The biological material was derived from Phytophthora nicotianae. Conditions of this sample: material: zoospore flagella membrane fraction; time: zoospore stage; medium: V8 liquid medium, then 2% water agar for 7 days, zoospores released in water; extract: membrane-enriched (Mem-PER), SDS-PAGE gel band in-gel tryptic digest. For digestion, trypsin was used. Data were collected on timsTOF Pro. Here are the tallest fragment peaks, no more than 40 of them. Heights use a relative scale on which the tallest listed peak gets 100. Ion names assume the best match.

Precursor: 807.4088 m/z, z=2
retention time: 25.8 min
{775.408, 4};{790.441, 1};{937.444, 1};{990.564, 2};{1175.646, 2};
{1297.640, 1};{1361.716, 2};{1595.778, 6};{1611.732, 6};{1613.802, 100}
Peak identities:
y7	790.441
y9	990.564
y11	1175.646
y13	1361.716
b9	937.444
p-CH4SO²⁺	775.408
p	1613.802
Interpretation: DHADANTVIM[+15.9949]LVGNK - probable, 90%
Elemental formula: C67H112N20O24S | Observed mass: 1612.803 Da